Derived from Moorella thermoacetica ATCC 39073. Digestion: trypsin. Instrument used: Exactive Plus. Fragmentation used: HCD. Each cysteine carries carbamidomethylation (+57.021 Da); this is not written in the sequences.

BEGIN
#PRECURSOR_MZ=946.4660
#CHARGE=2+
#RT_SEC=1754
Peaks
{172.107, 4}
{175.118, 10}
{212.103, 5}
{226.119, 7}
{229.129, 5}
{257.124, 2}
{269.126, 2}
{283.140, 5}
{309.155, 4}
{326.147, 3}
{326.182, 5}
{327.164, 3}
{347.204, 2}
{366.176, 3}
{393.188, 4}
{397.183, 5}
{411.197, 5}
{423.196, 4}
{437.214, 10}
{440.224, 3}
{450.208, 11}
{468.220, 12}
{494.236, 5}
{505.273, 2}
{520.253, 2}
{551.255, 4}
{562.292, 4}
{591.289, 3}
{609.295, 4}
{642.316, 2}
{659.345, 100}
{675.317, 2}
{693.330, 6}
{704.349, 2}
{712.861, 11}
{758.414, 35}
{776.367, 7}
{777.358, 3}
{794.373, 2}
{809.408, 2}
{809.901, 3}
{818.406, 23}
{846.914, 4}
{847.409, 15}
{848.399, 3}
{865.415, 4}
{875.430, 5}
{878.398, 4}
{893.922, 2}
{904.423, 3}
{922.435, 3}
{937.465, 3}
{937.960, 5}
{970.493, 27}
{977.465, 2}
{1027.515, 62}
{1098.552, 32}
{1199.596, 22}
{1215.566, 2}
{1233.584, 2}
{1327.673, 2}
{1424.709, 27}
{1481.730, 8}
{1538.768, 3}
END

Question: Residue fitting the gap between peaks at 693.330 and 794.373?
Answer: The separation is 101.043, consistent with threonine (T) at residue mass 101.048.

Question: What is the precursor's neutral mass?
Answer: Computed: 1890.917 Da. Method: (m/z − 1.00728) × 2.

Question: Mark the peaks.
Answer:
ion	m/z
a3	172.107
y1	175.118
int GGP	212.103
int PQ	226.119
y2-NH3	229.129
b4	257.124
int GGPG	269.126
int GPQ	283.140
int PGGP	309.155
int PQT	327.164
y3	347.204
b6-H2O	393.188
b6	411.197
int PGGPQ	437.214
a7	440.224
b7-H2O	450.208
b7	468.220
y5	505.273
y6	562.292
y7-NH3	642.316
y7	659.345
b9-H2O	675.317
b9	693.330
y15-NH3(2+)	704.349
y15(2+)	712.861
y8	758.414
b10-H2O	776.367
b10-NH3	777.358
b10	794.373
y18-H2O(2+)	809.408
y18(2+)	818.406
y19(2+)	846.914
b11-H2O	847.409
b11	865.415
y20(2+)	875.430
b12-H2O	904.423
b12	922.435
prec-H2O(2+)	937.465
prec-NH3(2+)	937.960
y10	970.493
y11	1027.515
y12	1098.552
y13	1199.596
b15-H2O	1215.566
b15	1233.584
y15	1424.709
y16	1481.730

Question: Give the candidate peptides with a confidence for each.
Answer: AAGGPGGPQTAGPDVPGGTTAR (secure)